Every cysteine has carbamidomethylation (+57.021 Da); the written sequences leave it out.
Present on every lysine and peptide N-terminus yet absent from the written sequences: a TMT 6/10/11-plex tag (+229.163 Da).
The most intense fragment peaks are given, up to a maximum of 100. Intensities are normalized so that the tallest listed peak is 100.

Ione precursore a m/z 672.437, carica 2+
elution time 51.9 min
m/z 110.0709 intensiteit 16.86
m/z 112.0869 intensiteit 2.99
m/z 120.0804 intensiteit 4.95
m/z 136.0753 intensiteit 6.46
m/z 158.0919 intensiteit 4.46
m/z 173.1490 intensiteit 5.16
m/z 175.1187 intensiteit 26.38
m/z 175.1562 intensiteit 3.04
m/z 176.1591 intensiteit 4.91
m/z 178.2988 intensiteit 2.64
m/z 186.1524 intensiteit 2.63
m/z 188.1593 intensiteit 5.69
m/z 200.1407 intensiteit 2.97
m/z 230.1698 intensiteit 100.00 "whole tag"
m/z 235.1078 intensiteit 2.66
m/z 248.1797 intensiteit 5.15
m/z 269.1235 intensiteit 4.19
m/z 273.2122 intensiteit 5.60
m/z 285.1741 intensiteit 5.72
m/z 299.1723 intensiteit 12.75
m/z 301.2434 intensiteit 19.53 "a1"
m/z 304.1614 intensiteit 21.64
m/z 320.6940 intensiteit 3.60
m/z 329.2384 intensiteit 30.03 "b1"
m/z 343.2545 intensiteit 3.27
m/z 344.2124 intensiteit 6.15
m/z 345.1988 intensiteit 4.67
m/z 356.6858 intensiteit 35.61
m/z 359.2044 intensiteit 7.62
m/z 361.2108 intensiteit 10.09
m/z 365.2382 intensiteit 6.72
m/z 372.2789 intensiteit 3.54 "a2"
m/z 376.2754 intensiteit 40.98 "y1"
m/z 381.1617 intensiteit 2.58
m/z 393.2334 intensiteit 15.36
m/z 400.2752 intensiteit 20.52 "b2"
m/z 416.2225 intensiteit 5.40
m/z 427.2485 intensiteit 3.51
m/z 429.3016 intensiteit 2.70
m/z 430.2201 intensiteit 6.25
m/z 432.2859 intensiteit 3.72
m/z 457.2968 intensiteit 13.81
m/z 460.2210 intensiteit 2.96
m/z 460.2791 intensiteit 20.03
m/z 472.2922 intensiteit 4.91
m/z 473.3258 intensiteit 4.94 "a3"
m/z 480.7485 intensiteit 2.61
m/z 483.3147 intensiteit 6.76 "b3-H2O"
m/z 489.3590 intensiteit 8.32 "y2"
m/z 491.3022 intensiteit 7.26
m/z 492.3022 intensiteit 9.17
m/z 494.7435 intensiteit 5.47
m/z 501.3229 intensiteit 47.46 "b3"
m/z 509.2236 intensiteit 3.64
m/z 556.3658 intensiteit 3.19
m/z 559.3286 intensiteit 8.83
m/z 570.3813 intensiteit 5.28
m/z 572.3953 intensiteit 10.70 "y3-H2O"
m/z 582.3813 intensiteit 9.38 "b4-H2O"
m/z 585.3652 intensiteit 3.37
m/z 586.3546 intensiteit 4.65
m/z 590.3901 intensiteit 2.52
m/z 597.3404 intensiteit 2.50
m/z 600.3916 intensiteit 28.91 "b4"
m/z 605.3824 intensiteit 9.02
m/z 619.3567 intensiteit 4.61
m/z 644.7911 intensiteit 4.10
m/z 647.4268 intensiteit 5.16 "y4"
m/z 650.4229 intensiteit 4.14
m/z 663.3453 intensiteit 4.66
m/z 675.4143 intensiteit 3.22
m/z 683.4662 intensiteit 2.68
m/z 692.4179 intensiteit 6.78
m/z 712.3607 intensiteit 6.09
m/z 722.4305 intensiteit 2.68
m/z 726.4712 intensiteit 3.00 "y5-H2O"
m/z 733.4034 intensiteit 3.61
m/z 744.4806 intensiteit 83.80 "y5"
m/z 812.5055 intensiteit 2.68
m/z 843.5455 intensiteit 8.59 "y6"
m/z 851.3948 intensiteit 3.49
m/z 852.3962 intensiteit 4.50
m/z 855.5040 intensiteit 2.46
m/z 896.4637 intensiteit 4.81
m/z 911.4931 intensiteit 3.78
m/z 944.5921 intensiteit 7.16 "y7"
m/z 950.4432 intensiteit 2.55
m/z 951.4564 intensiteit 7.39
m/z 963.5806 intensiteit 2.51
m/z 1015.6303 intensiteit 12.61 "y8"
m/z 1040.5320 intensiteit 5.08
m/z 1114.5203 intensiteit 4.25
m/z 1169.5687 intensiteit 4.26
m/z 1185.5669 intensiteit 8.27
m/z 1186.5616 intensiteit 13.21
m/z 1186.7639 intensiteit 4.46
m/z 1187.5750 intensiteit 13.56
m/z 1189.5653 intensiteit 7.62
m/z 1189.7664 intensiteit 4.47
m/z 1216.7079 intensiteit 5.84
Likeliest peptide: VATVPGTLK (firm, 99%)
Modifications: only the fixed ones; Theoretical neutral mass: 1342.8590 Da; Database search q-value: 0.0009; Protein match: Large ribosomal subunit protein uL30 (Rpl7, P14148); Residues: 11-19; Observed mass: 1342.859 Da

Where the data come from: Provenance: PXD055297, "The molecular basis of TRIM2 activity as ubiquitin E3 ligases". Species in the dataset: Homo sapiens and Mus musculus. Conditions of this sample: method: TMT isobaric labelling, high pH reversed-phase fractionation, nanoLC-MS/MS DDA; fraction: fraction 11. Proteolysis was carried out with trypsin. MS2 fragmentation method: HCD.